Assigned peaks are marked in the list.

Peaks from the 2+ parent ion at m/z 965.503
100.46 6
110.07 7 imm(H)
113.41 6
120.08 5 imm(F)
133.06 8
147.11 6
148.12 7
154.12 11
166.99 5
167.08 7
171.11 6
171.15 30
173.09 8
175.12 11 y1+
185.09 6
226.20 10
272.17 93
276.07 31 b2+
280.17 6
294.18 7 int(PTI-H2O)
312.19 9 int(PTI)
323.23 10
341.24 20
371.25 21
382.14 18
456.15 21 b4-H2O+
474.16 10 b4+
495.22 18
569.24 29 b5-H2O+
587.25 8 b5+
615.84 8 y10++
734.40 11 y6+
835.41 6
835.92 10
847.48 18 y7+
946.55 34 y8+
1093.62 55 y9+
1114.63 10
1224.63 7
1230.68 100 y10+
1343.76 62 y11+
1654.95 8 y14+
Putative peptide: DC[Carbamidomethyl]PTIIHFVLANINFR
Conf.: firm, 99%
Bonds covered: 9 of 15
Protein match: Cytosolic phospholipase A2 (Pla2g4a, P47713)
Protein positions: 632-647
Precursor neutral mass: 1928.991 Da

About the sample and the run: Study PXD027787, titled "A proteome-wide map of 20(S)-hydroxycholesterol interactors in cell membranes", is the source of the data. The sample comes from Mus musculus. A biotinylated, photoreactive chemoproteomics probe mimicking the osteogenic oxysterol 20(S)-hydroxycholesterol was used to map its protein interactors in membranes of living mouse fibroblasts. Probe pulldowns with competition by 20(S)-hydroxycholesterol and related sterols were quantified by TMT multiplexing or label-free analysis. Sample details: strain: NIH3T3; material: cell lysate; extract: biotinylated 20(S)-hydroxycholesterol probe pulldown. enzyme=trypsin. The peptide ions were fragmented by HCD.